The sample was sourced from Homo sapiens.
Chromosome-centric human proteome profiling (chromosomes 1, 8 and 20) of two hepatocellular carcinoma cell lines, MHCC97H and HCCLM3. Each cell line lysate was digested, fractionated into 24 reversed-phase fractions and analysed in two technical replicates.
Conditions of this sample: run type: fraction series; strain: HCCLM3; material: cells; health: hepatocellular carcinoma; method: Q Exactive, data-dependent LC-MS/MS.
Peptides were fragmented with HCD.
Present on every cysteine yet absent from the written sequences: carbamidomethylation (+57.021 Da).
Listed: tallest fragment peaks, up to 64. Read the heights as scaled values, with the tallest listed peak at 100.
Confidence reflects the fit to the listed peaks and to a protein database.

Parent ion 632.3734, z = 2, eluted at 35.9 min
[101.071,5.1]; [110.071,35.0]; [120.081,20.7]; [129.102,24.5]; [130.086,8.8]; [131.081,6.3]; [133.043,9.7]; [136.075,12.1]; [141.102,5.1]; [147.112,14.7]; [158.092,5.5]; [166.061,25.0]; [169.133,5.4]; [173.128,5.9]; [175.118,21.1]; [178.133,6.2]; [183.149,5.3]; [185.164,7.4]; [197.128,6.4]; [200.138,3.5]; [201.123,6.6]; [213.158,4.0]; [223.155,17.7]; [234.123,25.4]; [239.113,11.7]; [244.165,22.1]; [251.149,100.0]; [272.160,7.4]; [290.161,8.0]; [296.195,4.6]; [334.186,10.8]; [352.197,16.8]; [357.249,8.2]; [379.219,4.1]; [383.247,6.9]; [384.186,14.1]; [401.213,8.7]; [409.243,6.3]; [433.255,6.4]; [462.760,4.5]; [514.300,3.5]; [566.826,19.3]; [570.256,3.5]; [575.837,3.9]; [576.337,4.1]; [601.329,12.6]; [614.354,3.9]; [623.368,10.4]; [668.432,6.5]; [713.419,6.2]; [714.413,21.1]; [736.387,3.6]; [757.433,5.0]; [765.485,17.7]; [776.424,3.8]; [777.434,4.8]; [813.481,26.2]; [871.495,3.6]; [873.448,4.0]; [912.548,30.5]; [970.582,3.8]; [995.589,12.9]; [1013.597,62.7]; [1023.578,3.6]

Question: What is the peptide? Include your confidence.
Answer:
1. LHTVVLSLPER (confidence 0.99)

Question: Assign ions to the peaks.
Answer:
- immonium H, 110.071
- y1-NH3, 158.092
- int TV-CO, 173.128
- y1, 175.118
- int VL-CO, 185.164
- int TV, 201.123
- int VL, 213.158
- a2, 223.155
- int HT, 239.113
- b2, 251.149
- b3-H2O, 334.186
- b3, 352.197
- y3-NH3, 384.186
- y3, 401.213
- b4-H2O, 433.255
- y4, 514.300
- y10-H2O++, 566.826
- y5, 601.329
- precursor-H2O++, 623.368
- y6, 714.413
- y7, 813.481
- y8, 912.548
- y9-H2O, 995.589
- y9, 1013.597

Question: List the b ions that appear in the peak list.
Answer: b2 and b3.